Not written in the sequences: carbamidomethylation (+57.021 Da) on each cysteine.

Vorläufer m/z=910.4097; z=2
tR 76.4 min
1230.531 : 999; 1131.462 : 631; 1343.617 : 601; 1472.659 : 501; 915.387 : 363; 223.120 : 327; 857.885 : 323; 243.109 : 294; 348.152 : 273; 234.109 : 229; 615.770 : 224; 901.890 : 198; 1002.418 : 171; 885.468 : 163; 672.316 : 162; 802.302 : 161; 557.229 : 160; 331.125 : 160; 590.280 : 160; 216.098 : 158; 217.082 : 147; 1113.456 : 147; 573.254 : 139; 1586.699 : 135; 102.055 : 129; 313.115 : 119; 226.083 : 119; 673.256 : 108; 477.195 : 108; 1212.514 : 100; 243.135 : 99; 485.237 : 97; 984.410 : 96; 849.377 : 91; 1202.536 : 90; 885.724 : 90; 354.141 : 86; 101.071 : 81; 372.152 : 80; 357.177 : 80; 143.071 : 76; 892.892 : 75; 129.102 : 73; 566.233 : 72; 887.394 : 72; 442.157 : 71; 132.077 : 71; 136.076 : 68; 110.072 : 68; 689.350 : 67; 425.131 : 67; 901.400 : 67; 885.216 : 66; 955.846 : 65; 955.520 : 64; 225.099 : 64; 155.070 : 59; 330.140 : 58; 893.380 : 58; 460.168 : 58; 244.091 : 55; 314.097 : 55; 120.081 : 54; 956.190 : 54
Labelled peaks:
234.109 → y2
348.152 → y3
477.195 → y4
590.280 → y5
689.350 → y6
225.099 → b2
673.256 → b6
802.302 → b7
915.387 → b8
1002.418 → b9
1131.462 → b10
566.233 → b10++
1230.531 → b11
615.770 → b11++
1343.617 → b12
672.316 → b12++
1472.659 → b13
1586.699 → b14
857.885 → b15++
216.098 → y2-H2O
217.082 → y2-NH3
330.140 → y3-H2O
331.125 → y3-NH3
460.168 → y4-NH3
573.254 → y5-NH3
984.410 → b9-H2O
1113.456 → b10-H2O
557.229 → b10-H2O++
1212.514 → b11-H2O
849.377 → b15-NH3++
887.394 → a8
1202.536 → a11
901.400 → parent-H2O++
901.890 → parent-NH3++
243.109 → int NQ
243.135 → int EL
354.141 → int ENQ-H2O
357.177 → int LEN
372.152 → int ENQ
485.237 → int LENQ
101.071 → Q immonium
102.055 → E immonium
110.072 → H immonium
120.081 → F immonium
Candidates, best first:
1. HSGFEDELSEVLENQS	99%
PTMs: none
Chemical formula: C76H114N20O32
Calculated monoisotopic mass: 1818.7908 Da
Error: +7.7 ppm
Explained intensity: 82%
Cleavages seen: 11 of 15
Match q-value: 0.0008
Organism: Homo sapiens
Observed mass: 1818.805 Da

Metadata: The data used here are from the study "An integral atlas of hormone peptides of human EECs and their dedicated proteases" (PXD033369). The sample comes from Homo sapiens. Recorded for this sample: genotype: wild type. Enzyme: none (no digestion step). The spectra were recorded on Orbitrap Exploris 480.